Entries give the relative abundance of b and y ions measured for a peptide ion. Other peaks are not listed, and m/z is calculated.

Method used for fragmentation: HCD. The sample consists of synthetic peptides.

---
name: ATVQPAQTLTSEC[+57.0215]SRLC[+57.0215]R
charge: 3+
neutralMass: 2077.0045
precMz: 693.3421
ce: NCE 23
mzs: [173.092, 272.160, 400.219, 584.763, 641.306, 691.829, 755.859, 791.377, 839.904, 903.933, 953.467]
intensities: [40, 10, 100, 10, 10, 20, 10, 30, 999, 180, 70]
ann: ["b2", "b3", "b4", "y9(2+)", "y10(2+)", "y11(2+)", "y12(2+)", "y13(2+)", "y14(2+)", "y15(2+)", "y16(2+)"]

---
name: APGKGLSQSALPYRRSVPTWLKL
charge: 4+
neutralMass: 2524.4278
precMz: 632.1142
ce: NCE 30
mzs: [132.102, 169.097, 226.119, 260.197, 354.214, 373.281, 411.235, 524.319, 611.351, 656.366, 668.046, 705.741, 718.392, 724.748, 756.087, 758.443, 767.446, 786.453, 798.785, 818.804, 894.020, 1001.565, 1077.084, 1086.618]
intensities: [411, 200, 67, 366, 111, 22, 22, 33, 44, 122, 78, 44, 455, 311, 999, 78, 100, 377, 244, 89, 67, 55, 67, 67]
ann: ["y1", "b2", "b3", "y2", "b4", "y3", "b5", "b6", "b7", "b19(3+)", "y17(3+)", "y18(3+)", "b20(3+)", "y19(3+)", "b21(3+)", "y12(2+)", "y20(3+)", "y21(3+)", "b22(3+)", "y22(3+)", "y15(2+)", "y17(2+)", "b20(2+)", "y19(2+)"]

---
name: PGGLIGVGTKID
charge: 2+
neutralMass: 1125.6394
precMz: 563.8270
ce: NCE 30
mzs: [134.045, 155.081, 212.103, 247.129, 325.187, 375.224, 438.271, 476.271, 495.293, 497.308, 533.293, 594.361, 632.361, 689.383, 752.430, 802.467, 880.525, 915.551, 972.572, 1029.594]
intensities: [180, 200, 350, 160, 999, 180, 420, 80, 190, 380, 390, 230, 100, 869, 110, 410, 190, 70, 160, 330]
ann: ["y1", "b2", "b3", "y2", "b4", "y3", "b5", "y4", "b6", "b11(2+)", "y5", "b7", "y6", "y7", "b9", "y8", "b10", "y9", "y10", "y11"]

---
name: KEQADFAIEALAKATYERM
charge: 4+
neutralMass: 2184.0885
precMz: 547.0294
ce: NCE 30
mzs: [150.058, 258.145, 306.159, 360.172, 385.206, 386.203, 395.690, 435.202, 449.726, 452.232, 457.241, 465.915, 485.245, 516.753, 541.787, 572.267, 577.305, 598.265, 641.827, 643.324, 698.369, 699.313, 719.336, 733.887, 770.350, 790.373, 807.421, 898.445, 900.453, 903.457, 969.482, 1032.500, 1082.566, 1153.603]
intensities: [40, 20, 70, 20, 70, 40, 50, 80, 110, 30, 50, 40, 210, 20, 250, 290, 669, 110, 999, 90, 450, 140, 350, 110, 340, 609, 30, 130, 20, 160, 110, 20, 30, 20]
ann: ["y1", "b2", "y2", "b6(2+)", "y10(3+)", "b3", "b7(2+)", "y3", "y7(2+)", "b8(2+)", "b4", "y12(3+)", "y8(2+)", "b9(2+)", "y9(2+)", "b5", "y10(2+)", "y4", "y11(2+)", "y17(3+)", "y12(2+)", "y5", "b6", "y13(2+)", "y6", "b7", "y14(2+)", "y7", "y16(2+)", "b8", "y8", "b9", "y9", "y10"]

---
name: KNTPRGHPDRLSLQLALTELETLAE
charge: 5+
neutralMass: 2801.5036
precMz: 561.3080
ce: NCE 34
mzs: [148.060, 219.098, 332.182, 396.217, 491.608, 502.257, 534.294, 571.988, 595.667, 633.362, 667.045, 710.059, 736.908, 747.754, 790.768, 800.937, 824.450, 857.479, 892.998, 949.540, 1000.063, 1064.585, 1121.127, 1185.648]
intensities: [849, 730, 43, 43, 32, 21, 516, 591, 999, 462, 344, 376, 43, 97, 64, 215, 21, 193, 505, 269, 64, 344, 43, 21]
ann: ["y1", "y2", "y3", "b7(2+)", "b13(3+)", "b9(2+)", "b14(3+)", "b15(3+)", "b16(3+)", "b17(3+)", "b18(3+)", "b19(3+)", "b13(2+)", "b20(3+)", "b21(3+)", "b14(2+)", "b22(3+)", "b15(2+)", "b16(2+)", "b17(2+)", "b18(2+)", "b19(2+)", "b20(2+)", "b21(2+)"]

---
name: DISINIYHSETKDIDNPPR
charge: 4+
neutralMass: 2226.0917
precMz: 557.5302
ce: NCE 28
mzs: [175.119, 229.118, 316.150, 369.224, 470.232, 477.754, 483.267, 524.586, 528.278, 562.281, 598.294, 600.295, 636.315, 637.307, 637.990, 667.001, 701.354, 704.844, 711.378, 758.868, 786.376, 826.405, 842.918, 899.940, 1055.548, 1184.591, 1271.623]
intensities: [10, 220, 40, 110, 20, 30, 220, 40, 90, 30, 110, 310, 110, 30, 150, 999, 30, 190, 50, 80, 390, 110, 130, 480, 10, 20, 20]
ann: ["y1", "b2", "b3", "y3", "y12(3+)", "y8(2+)", "y4", "y13(3+)", "y9(2+)", "y14(3+)", "y5", "y15(3+)", "y11(2+)", "b11(2+)", "y16(3+)", "y17(3+)", "b12(2+)", "y12(2+)", "y6", "b13(2+)", "y13(2+)", "y7", "y14(2+)", "y15(2+)", "y9", "y10", "y11"]